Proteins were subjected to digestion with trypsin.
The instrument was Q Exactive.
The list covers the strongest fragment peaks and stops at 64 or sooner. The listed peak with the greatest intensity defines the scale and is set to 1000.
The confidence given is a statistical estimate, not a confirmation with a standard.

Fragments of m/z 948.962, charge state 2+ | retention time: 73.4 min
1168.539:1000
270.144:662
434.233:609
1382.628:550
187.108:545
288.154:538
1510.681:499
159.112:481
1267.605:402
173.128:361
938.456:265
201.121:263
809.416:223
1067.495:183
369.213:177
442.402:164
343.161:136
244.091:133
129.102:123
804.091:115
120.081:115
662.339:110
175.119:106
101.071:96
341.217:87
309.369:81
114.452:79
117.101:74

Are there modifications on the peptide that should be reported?
Modifications to report: none.

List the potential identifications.
  SVTVQDVTEEFIDSTAR (prob. 0.99)

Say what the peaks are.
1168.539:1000 y10
270.144:662 b3-H2O
434.233:609 y4
1382.628:550 y12
187.108:545 b2
288.154:538 b3
1510.681:499 y13
159.112:481 a2
1267.605:402 y11
173.128:361 int(VT-CO)
938.456:265 y8
201.121:263 int(VT)
809.416:223 y7
1067.495:183 y9
369.213:177 b4-H2O
442.402:164 unassigned
343.161:136 int(VQD)
244.091:133 int(QD)
129.102:123 unassigned
804.091:115 unassigned
120.081:115 imm. F
662.339:110 y6
175.119:106 y1
101.071:96 imm. Q
341.217:87 unassigned
309.369:81 unassigned
114.452:79 unassigned
117.101:74 unassigned

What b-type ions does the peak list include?
b2 and b3.